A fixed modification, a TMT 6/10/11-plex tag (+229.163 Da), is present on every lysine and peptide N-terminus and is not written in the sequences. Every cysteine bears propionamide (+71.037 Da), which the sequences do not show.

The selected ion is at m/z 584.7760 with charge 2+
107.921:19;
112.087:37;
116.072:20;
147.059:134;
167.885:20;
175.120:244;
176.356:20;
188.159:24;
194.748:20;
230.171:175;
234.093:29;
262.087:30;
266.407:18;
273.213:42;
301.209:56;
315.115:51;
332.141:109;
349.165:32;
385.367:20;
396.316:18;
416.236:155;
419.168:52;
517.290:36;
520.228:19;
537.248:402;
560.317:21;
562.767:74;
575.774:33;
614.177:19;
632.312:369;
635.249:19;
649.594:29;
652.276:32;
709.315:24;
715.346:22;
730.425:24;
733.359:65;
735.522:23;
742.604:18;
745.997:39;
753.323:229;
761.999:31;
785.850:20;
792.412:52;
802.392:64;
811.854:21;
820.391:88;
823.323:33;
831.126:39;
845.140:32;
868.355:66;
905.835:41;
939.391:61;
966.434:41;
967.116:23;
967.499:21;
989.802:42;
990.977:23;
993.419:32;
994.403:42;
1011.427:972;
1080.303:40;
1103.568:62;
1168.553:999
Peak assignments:
- y1, 175.120
- y2, 349.165
- y4, 537.248
- y5, 652.276
- y6, 753.323
- y7, 868.355
- b1, 301.209
- b2, 416.236
- b3, 517.290
- b4, 632.312
- b5, 733.359
- b6, 820.391
- y2-NH3, 332.141
- y5-NH3, 635.249
- b5-H2O, 715.346
- a1, 273.213
- precursor-H2O^2+, 575.774
- precursor, 1168.553
- immonium R-NH3, 112.087
- cleaved tag, 230.171
Leading candidate: ADTDTSCR
Certainty: very strong
Could also be: none
Molecular formula: C42[13C]4H78N13[15N]O19S
Monoisotopic mass: 1167.5393 Da
Mass error: -1.6 ppm
Bonds covered: 7 of 7
Protein match: IQ motif and SEC7 domain-containing protein 1 (Iqsec1, Q8R0S2)
Position in protein: 351-358
Residues whose order the peaks leave open: none

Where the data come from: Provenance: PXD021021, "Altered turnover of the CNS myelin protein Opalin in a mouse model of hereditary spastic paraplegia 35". Biological source: Mus musculus. Protease used: trypsin. The experiment used LTQ Orbitrap Velos as its mass spectrometer. Peaks come from MaxQuant's processed lists, in which most multiply charged fragments are given as 1+.